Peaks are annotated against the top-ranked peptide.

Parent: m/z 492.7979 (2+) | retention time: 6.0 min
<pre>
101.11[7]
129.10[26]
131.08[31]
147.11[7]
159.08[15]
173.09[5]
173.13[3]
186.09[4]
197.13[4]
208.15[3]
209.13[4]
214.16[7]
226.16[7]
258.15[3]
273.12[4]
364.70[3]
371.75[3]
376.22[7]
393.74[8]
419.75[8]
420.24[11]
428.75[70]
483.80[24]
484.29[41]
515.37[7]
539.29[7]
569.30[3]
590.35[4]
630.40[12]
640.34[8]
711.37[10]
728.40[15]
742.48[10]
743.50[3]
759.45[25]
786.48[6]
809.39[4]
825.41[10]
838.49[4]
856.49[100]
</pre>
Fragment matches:
856.49 y7
428.75 y7 2+
484.29 precursor-NH3 2+
129.10 y1-H2O
759.45 y6
483.80 precursor-H2O 2+
630.40 y5
420.24 y7-NH3 2+
419.75 b7 2+
515.37 y4
147.11 y1
226.16 b2
101.11 a1
838.49 b7
209.13 b2-NH3
208.15 b2-H2O
569.30 b5
Peptide matches:
#1 KPEDVIRK (prob. 99%)
Modified residues: none; Calculated mass: 983.5764 Da; Mass error: +4.9 ppm; Share of listed intensity explained: 67%; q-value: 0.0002
Apparently also in the isolation window: SANATYTQK (2+), giving b2 159.08, b3 273.12, y3 376.22, y4 539.29, y5 640.34, y6 711.37, y7 825.41

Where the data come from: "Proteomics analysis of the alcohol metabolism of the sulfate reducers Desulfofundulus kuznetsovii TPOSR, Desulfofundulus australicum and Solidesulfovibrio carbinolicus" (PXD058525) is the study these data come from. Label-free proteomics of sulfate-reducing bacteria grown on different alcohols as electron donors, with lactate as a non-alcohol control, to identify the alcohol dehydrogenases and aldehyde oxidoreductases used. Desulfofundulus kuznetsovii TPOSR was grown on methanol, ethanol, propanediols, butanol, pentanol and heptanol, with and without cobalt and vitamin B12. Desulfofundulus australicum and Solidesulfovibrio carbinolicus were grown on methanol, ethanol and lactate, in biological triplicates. The sample: material: cells; genotype: wild type; treatment: electron donor: ethanol; dose: 20 mM; medium: sulfate basal medium with cobalt and vitamin B12; time: mid-exponential phase. Proteins were subjected to digestion with trypsin. Instrument and fragmentation method: Orbitrap Exploris 480, HCD.